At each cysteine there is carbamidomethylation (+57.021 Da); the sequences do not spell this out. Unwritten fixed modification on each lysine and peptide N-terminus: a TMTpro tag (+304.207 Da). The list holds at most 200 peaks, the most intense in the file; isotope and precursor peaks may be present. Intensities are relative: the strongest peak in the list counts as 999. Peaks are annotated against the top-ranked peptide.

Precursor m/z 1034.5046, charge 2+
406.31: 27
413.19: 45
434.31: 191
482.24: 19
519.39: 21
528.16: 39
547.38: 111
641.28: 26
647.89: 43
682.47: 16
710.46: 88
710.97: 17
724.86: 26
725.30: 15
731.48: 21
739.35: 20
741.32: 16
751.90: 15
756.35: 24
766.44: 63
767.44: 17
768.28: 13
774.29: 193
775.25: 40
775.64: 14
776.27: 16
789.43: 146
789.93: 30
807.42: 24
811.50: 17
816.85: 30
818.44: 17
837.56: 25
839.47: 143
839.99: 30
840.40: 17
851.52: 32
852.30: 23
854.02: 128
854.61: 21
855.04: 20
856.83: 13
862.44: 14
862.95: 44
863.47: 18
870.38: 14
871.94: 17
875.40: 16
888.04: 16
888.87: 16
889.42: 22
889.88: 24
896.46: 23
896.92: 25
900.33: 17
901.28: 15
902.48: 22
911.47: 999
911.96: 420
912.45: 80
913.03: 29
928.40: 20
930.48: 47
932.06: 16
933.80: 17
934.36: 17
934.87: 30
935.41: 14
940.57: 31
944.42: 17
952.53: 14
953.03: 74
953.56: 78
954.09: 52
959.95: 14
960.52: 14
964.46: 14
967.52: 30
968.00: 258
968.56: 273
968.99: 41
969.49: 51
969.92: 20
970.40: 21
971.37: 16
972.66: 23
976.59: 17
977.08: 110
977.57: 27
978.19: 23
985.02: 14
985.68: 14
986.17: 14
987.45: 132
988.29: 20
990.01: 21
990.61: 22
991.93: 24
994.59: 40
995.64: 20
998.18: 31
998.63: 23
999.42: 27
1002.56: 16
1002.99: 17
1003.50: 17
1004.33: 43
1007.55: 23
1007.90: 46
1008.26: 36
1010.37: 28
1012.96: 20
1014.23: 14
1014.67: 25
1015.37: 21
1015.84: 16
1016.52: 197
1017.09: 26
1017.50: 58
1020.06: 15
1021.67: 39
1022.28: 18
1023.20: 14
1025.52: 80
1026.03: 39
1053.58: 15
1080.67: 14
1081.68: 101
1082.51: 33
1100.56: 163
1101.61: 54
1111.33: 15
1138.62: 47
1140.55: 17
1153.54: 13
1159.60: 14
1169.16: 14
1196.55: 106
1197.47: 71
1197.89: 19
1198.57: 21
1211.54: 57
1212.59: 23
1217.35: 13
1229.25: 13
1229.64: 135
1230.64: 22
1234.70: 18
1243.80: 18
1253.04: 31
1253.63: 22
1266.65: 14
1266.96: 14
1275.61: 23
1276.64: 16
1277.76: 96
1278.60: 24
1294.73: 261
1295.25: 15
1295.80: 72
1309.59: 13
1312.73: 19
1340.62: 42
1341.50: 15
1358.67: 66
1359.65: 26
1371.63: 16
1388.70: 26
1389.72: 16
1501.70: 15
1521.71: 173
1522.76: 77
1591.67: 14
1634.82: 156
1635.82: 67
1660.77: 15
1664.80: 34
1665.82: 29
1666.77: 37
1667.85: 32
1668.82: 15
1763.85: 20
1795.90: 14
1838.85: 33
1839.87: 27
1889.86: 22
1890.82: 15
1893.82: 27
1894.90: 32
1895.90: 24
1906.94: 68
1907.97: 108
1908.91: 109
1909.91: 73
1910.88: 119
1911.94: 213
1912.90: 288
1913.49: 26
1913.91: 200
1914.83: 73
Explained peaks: {"911.47": "b13^2", "968.56": "b5", "1294.73": "b8", "968.00": "b14^2", "774.29": "y7", "434.31": "b1", "1521.71": "y13", "1100.56": "y10", "1634.82": "y14", "789.43": "b11^2", "839.47": "b4", "1229.64": "y11", "987.45": "y9", "854.02": "b12^2", "547.38": "b2", "1081.68": "b6", "1277.76": "b8-NH3", "710.46": "b3", "1025.52": "prec-H2O^2", "1522.76": "y13 iso1", "1635.82": "y14 iso1", "1358.67": "y12", "1211.54": "y11-H2O", "1101.61": "y10 iso1", "930.48": "y8", "1138.62": "b7", "1340.62": "y12-H2O", "775.25": "y7 iso1", "940.57": "a5", "406.31": "a1", "1359.65": "y12 iso1", "756.35": "y7-H2O", "1278.60": "b8-NH3 iso1", "1230.64": "y11 iso1", "519.39": "a2", "988.29": "y9 iso1", "1341.50": "y12-H2O iso1"}
Best candidate: EIYEELGRPGEEDLD
Confidence in the match: secure, 99%
Modified residues: only the fixed ones
Monoisotopic mass: 2066.9969 Da
Error: -1.1 ppm
Matched intensity: 44%
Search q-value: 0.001
Source protein: Zinc finger MYM-type protein 3 (ZMYM3, Q14202)
Taxon: Homo sapiens
Neutral mass: 2066.995 Da
Order taken from the database: P9-E11

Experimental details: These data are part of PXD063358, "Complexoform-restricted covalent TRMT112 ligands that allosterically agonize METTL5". The sample material stems from Homo sapiens. The proteins underwent trypsin digestion. Ions fragmented via CID. Fragment tolerance: 0.5 m/z.